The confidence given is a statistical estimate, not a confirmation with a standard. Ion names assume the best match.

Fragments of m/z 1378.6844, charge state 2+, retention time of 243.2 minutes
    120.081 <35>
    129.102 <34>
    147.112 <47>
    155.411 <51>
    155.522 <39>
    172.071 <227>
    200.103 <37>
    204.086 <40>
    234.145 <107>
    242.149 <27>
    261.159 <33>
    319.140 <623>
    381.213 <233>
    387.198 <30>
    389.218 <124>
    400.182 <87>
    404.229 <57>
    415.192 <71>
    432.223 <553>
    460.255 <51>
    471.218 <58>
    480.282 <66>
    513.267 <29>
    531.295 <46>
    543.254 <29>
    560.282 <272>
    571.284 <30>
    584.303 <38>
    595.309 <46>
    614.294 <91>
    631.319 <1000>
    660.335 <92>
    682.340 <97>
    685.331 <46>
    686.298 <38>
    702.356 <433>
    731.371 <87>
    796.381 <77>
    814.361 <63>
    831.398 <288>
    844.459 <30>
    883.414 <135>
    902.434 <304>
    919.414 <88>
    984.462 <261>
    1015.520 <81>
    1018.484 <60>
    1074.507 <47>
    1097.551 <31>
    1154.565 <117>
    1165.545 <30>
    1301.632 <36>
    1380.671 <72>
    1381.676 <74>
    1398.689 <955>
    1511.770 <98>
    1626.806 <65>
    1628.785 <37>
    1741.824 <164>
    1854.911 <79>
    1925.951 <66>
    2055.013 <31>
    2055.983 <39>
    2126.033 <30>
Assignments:
120.081 imm F
129.102 y1-H2O+
147.112 y1+
685.331 y5-NH3+
702.356 y5+
831.398 y6+
1015.520 b10+
1741.824 y14+
1925.951 b18+
2055.013 b19+
Ranked matches:
1. GLDGIPFTVDATSQIHC[Carbamidomethyl]IEDFHRK (60%)
2. something unlisted (40%)

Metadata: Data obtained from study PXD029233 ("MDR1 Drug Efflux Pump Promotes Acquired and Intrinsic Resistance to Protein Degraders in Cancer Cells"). Organism of origin: Homo sapiens. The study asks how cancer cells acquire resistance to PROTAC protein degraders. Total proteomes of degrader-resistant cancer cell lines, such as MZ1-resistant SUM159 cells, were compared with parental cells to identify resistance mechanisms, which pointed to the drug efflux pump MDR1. Conditions of this sample: strain: SUM159; material: cancer cells; resistance: MZ1-resistant; extract: total proteome. The protease here was trypsin. Frag. method: HCD.